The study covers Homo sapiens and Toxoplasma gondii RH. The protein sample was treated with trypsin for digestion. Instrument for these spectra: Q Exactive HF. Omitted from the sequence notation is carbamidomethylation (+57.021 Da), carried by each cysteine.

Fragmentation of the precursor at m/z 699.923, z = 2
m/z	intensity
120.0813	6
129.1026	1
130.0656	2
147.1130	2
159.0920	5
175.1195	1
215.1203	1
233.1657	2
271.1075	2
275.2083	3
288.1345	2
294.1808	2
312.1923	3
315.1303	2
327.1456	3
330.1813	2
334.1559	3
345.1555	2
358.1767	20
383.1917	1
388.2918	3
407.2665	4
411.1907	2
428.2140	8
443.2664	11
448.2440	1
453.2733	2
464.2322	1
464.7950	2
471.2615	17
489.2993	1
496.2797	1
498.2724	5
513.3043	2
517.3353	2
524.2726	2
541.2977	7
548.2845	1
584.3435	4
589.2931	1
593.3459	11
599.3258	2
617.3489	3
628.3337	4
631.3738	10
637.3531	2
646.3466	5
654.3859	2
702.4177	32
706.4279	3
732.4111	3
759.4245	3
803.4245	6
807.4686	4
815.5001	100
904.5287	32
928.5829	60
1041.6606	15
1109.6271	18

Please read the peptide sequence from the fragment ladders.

Precursor neutral mass is 1397.831 Da (m/z 699.923, charge state 2+).

y series read C-terminus first; origin at water plus a proton (19.018):
y1 147.1130: +128.0952 = K
y2 275.2083: +128.0953 = K
y3 388.2918: +113.0835 = L/I
y4 517.3353: +129.0435 = E
y5 631.3738: +114.0385 = N
y6 702.4177: +71.0439 = A
y7 815.5001: +113.0824 = L/I
y8 928.5829: +113.0828 = L/I
y9 1041.6606: +113.0777 = L/I
What is left from the last y ion to MH+: 357.18 = residues not identified by this step

From a start of one proton (1.007), the b ions read from the N-terminal end:
b ion 358.1767: +357.1694 = residues not identified by this step
b ion 471.2615: +113.0848 = L/I
b ion 584.3435: +113.0820 = L/I

The steps fix {357.1694}LLLANELKK, where a mass stands for residues that they leave open. L = Leu or Ile.

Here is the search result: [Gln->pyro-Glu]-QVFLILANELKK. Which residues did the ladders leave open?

357.1694: [Gln->pyro-Glu]-QVF, 357.169 by calculation
Peptide mass: 1397.828 Da (calculated).

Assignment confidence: firm, 99%
Assignments: F immonium 120.0813, y1-H2O 129.1026, y1 147.1130, y2 275.2083, internal ANE 315.1303, a3 330.1813, b3 358.1767, y3 388.2918, internal LANE 428.2140, a4 443.2664, y8²⁺ 464.7950, b4 471.2615, y4 517.3353, b5 584.3435, y5 631.3738, y6 702.4177, y7 815.5001, y8 928.5829, y9 1041.6606